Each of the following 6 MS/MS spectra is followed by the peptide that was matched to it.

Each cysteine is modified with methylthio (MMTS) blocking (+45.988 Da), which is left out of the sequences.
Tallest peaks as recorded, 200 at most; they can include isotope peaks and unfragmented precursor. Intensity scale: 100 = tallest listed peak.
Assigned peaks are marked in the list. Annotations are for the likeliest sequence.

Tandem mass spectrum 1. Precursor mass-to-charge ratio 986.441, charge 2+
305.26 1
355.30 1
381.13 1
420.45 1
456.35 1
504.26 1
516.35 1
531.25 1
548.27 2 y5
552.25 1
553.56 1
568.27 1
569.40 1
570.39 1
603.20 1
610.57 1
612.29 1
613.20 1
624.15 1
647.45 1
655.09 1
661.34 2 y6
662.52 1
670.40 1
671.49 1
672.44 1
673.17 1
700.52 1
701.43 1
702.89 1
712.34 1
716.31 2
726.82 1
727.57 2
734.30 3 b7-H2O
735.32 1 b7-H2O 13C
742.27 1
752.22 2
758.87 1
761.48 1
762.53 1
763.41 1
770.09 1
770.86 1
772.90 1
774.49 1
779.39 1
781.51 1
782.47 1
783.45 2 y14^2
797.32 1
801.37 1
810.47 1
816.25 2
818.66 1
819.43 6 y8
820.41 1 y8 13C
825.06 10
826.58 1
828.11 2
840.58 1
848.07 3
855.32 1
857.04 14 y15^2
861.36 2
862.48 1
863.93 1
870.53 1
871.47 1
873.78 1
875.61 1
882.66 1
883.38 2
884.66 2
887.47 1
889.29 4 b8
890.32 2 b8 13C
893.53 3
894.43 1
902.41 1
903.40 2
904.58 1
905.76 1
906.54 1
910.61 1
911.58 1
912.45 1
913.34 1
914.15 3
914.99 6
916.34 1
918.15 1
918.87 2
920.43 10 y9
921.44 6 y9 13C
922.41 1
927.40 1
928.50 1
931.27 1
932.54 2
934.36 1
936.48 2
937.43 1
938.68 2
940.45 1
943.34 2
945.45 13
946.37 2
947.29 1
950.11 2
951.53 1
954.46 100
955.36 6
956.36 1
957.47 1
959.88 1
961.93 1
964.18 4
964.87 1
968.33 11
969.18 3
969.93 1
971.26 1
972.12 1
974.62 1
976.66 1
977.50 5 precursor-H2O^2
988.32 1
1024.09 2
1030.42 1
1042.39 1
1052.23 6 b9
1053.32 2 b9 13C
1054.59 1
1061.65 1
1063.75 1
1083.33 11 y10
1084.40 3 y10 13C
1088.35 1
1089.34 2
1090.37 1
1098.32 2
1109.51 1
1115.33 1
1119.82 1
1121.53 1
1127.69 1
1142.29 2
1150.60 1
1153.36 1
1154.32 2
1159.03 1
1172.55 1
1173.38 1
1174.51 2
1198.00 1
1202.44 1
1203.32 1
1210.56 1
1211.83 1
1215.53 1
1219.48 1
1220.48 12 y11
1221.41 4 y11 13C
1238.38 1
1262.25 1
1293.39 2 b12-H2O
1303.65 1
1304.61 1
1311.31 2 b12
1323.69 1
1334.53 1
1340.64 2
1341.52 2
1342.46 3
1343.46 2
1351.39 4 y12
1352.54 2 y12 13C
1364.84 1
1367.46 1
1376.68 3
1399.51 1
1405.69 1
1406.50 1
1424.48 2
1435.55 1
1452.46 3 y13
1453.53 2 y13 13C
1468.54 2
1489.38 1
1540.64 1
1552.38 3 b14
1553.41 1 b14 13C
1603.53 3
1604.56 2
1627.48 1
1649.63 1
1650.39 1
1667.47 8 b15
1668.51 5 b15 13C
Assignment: SGDM(+15.99)LTMHYTGTLQDGTK
Confidence: good, 90%
Next best: SGDMLTM(+15.99)HYTGTLQDGTK, speculative, 5%
The peaks do not settle the modification site.
Modifications: oxidation on M4
Formula: C81H130N22O31S2
Cleavages seen: 12 of 17
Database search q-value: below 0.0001
Source protein: peptidylprolyl isomerase (BEMITA_LOCUS383, A0A5J6KA92)
Organism: Bemisia tabaci
Neutral mass: 1970.867 Da
Order not shown by the fragments: S1-D3, G11-T12, G16-K18

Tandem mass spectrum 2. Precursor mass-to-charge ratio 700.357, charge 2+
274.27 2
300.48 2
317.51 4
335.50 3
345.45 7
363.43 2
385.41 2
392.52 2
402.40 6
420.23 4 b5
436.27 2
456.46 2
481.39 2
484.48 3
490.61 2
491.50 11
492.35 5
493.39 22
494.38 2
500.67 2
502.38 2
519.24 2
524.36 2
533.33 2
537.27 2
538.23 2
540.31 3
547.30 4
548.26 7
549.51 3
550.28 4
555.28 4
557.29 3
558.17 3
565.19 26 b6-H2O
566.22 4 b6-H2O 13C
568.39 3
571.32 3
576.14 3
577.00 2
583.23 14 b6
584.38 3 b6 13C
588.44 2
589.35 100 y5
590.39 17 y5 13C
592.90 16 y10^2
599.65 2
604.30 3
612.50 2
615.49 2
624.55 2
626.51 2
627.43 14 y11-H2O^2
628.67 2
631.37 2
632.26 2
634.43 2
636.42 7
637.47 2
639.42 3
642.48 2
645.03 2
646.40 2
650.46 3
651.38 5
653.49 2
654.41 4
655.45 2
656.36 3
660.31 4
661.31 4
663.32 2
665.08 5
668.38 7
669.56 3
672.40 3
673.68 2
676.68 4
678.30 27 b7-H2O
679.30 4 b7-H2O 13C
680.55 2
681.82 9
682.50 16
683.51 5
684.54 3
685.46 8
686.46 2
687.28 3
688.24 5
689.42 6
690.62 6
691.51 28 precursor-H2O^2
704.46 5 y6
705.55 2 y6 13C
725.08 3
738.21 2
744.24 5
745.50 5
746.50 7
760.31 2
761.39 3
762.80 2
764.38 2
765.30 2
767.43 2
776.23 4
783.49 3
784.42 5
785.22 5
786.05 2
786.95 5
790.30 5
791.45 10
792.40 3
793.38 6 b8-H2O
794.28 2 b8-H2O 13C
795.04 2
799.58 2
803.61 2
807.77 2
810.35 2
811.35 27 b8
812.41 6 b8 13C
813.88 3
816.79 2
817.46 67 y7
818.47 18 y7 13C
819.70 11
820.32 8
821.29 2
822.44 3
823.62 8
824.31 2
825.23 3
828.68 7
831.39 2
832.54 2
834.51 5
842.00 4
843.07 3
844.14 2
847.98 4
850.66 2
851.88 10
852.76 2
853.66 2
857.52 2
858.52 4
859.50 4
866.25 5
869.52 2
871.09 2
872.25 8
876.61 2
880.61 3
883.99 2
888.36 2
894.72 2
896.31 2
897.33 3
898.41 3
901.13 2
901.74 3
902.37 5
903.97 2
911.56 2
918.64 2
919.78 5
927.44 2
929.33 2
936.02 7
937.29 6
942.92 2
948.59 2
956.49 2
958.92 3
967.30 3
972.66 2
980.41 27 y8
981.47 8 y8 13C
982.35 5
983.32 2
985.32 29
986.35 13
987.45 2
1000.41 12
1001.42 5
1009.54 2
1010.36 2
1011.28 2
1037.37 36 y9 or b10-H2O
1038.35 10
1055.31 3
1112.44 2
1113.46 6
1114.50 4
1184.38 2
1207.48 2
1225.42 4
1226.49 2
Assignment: AGSFGYIDPFGIR
Confidence: firm, 99%
Modifications: none
Formula: C66H94N16O18
Cleavages seen: 5 of 12
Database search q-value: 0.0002
Source protein: Cuticular protein (BEMITA_LOCUS6319, A0A9P0G1X6)
Organism: Bemisia tabaci
Neutral mass: 1398.699 Da
Order not shown by the fragments: A1-S3, F4-G5, P9-R13

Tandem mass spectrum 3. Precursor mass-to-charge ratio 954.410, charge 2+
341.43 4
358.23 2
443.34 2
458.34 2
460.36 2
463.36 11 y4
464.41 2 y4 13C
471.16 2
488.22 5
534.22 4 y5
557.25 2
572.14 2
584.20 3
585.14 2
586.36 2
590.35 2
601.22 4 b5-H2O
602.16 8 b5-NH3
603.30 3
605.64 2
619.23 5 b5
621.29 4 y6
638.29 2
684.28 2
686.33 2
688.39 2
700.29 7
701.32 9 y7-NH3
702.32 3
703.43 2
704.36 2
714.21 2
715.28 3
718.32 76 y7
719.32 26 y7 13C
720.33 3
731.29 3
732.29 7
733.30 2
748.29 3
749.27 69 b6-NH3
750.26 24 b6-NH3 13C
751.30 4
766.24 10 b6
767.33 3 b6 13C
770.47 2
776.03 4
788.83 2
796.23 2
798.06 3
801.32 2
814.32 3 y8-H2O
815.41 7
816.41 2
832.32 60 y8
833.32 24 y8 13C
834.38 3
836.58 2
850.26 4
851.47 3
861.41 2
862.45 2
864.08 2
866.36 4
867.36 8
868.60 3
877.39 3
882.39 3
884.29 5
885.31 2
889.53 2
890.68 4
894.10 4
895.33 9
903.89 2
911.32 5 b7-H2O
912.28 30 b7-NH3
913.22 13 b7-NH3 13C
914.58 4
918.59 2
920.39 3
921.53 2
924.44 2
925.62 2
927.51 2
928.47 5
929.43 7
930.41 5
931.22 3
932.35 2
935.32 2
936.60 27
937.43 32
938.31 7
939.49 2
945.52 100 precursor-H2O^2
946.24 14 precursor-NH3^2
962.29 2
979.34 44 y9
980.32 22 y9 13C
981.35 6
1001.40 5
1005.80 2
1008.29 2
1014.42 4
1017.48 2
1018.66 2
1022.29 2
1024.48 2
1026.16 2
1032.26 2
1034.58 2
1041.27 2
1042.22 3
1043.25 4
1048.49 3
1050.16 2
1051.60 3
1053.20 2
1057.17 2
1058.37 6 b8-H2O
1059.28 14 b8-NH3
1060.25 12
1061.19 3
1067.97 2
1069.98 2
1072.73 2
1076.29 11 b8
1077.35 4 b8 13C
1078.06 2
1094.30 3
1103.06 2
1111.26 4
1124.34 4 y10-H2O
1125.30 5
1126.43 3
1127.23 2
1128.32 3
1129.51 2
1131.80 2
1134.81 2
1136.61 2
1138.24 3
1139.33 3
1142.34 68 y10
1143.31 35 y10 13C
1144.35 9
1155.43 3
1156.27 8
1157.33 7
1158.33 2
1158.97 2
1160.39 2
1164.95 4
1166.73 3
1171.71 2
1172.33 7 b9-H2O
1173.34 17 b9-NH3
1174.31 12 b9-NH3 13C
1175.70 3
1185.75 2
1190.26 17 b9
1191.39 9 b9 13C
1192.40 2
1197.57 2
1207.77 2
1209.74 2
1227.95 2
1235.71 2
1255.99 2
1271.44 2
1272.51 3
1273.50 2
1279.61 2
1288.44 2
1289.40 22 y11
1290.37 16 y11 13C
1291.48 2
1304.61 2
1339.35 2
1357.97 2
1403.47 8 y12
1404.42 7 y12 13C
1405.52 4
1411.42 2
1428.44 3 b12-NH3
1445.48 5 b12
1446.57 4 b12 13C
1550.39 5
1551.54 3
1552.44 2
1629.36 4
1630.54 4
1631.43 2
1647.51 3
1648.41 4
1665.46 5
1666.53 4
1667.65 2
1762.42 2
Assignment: QNDFNFYFNPSASDNK
Confidence: firm, 99%
Modifications: none
Formula: C85H114N22O29
Cleavages seen: 9 of 15
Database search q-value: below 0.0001
Neutral mass: 1906.805 Da
Order not shown by the fragments: Q1-F4, S13-K16

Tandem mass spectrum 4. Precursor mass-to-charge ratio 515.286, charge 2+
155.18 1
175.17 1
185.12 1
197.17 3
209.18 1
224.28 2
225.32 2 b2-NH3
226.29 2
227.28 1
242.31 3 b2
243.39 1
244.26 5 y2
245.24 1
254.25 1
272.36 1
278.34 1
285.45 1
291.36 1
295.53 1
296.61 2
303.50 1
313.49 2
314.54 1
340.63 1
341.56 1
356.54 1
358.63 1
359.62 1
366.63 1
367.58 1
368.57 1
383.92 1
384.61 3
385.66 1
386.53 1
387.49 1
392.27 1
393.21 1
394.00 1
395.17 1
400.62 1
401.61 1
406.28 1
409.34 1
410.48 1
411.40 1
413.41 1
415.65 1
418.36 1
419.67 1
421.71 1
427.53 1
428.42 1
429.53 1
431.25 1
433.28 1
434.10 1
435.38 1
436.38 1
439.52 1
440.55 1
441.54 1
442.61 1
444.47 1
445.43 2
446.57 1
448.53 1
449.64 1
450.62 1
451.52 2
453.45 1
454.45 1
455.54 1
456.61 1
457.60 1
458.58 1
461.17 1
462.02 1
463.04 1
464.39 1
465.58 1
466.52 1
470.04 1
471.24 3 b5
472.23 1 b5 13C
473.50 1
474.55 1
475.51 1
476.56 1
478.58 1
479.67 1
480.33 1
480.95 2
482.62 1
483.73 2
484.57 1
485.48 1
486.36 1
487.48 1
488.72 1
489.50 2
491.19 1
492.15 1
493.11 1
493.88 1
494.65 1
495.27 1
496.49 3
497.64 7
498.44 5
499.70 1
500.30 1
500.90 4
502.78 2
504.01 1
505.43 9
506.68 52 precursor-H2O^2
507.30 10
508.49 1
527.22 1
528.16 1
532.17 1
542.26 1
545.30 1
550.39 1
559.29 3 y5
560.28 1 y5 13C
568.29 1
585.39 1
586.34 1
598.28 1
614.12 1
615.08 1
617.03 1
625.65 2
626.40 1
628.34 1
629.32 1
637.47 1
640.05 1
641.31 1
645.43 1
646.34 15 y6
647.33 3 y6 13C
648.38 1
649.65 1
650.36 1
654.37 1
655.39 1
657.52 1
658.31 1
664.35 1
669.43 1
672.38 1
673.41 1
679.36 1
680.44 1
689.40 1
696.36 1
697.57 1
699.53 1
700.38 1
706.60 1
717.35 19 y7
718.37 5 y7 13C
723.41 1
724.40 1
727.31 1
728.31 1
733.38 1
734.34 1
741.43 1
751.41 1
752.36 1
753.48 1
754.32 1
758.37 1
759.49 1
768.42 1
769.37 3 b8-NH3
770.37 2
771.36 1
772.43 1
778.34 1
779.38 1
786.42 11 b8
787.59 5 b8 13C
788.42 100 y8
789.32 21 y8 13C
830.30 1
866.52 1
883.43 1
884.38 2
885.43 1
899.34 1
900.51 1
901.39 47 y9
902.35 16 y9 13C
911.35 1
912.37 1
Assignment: KLAASNSNPK
Confidence: firm, 99%
Modifications: none
Formula: C43H76N14O15
Cleavages seen: 6 of 9
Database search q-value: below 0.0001
Source protein: Nucleoplasmin core domain-containing protein (BEMITA_LOCUS1769, A0A9P0G1L2)
Organism: Bemisia tabaci
Neutral mass: 1028.557 Da
Order not shown by the fragments: N6-N8, P9-K10

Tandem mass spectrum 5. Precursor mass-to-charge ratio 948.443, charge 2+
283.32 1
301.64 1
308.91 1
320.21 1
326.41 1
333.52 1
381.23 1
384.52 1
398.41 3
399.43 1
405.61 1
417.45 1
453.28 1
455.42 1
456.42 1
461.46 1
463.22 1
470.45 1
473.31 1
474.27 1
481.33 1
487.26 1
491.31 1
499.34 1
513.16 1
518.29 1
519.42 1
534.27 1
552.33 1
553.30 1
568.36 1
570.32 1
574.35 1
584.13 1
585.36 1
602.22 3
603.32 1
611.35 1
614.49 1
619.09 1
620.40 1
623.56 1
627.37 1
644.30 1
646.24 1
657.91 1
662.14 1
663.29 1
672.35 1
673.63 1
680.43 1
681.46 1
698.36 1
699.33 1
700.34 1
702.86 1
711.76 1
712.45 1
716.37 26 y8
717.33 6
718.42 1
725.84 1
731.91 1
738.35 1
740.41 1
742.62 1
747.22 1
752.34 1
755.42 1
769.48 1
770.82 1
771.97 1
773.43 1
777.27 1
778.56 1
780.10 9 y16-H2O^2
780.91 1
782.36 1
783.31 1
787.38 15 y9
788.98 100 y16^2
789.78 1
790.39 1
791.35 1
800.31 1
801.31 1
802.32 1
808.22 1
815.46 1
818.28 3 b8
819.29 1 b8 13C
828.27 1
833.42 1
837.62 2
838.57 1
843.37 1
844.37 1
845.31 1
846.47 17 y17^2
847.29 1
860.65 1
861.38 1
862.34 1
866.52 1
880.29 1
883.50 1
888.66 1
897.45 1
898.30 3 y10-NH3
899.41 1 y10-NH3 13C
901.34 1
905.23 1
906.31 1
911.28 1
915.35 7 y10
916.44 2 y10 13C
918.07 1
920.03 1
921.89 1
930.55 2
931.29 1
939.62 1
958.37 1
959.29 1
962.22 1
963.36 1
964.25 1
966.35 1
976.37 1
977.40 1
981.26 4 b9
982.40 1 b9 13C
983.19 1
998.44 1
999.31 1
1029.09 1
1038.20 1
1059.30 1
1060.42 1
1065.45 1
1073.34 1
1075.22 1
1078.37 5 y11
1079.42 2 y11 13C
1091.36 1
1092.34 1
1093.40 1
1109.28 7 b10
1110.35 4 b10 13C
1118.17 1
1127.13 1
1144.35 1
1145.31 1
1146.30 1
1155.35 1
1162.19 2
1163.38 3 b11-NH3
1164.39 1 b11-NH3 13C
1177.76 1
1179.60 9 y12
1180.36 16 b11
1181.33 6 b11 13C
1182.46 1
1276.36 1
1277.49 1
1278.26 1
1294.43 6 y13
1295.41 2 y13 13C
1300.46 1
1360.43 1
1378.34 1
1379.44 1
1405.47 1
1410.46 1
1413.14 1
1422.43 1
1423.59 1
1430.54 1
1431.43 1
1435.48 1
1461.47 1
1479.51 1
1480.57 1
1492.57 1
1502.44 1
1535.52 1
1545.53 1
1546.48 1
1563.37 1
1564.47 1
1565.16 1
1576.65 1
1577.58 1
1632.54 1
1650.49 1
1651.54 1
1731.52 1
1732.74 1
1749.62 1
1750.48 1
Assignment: GFDPGQDTYQAPTGGASVK
Confidence: good, 90%
Modifications: none
Formula: C82H122N22O30
Cleavages seen: 8 of 18
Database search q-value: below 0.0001
Neutral mass: 1894.871 Da
Order not shown by the fragments: G1-F2, P4-Q6, P12-K19

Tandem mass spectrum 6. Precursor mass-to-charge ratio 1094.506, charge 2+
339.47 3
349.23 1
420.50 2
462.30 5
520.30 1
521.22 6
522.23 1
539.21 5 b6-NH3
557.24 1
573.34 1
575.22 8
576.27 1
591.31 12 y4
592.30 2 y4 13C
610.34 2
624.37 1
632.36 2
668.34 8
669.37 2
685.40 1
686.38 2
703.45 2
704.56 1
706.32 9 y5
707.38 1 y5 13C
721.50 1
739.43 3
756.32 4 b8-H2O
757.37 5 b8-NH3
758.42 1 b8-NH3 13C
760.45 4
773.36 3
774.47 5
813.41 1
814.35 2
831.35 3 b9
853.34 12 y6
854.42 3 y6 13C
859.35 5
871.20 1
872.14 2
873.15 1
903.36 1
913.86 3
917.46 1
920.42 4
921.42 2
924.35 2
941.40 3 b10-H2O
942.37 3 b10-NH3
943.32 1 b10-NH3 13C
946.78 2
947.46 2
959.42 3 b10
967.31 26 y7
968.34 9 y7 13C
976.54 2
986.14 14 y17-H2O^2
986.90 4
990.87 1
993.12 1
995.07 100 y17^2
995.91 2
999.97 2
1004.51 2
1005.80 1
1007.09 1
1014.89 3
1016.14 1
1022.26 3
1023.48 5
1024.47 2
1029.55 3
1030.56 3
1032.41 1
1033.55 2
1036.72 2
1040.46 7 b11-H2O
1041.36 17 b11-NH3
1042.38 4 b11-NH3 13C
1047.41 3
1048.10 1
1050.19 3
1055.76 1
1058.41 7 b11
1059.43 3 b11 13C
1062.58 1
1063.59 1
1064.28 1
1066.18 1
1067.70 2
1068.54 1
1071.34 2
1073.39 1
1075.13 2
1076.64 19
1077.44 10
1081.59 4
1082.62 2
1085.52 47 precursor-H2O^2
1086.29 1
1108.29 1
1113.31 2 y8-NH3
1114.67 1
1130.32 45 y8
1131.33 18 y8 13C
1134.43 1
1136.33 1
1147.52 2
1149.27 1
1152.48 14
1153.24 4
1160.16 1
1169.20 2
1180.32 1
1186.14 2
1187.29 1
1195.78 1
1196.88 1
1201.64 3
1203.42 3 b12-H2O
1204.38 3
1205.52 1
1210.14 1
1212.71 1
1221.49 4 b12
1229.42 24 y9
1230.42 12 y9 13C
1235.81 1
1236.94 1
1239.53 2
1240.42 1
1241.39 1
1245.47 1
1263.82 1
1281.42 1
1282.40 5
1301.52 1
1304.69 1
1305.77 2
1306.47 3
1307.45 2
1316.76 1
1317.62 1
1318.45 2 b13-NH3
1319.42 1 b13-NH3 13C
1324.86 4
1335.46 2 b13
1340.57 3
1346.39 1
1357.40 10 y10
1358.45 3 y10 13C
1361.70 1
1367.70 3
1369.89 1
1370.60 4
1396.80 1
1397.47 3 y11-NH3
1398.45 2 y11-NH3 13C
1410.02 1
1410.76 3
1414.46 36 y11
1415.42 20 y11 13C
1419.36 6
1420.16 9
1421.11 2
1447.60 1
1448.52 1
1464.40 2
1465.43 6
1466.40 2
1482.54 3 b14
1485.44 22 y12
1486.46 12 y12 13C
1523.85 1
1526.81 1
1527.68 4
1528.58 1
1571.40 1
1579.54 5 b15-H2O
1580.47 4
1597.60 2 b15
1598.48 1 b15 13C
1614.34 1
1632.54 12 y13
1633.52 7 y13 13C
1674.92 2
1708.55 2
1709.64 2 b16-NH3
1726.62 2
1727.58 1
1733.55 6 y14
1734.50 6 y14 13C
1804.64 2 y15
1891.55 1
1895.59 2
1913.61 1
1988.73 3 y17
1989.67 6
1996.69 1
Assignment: QAPSATFAGQVYNFDEWTR
Confidence: firm, 99%
Modifications: none
Formula: C99H138N26O31
Cleavages seen: 13 of 18
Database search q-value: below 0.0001
Source protein: J domain-containing protein (BEMITA_LOCUS5059, A0A9P0A406)
Organism: Bemisia tabaci
Neutral mass: 2186.997 Da
Order not shown by the fragments: Q1-A2, P3-S4, E16-R19

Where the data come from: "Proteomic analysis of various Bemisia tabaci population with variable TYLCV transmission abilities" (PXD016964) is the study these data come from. Source organism: Bemisia tabaci. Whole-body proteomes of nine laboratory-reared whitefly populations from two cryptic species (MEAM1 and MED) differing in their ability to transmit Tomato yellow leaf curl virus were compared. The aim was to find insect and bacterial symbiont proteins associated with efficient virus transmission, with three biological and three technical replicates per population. Sample conditions: material: whole adult insects; medium: cotton seedlings. The proteins underwent trypsin digestion. The mass spectrometer was LTQ Orbitrap Velos. Fragment tolerance: 0.5 m/z.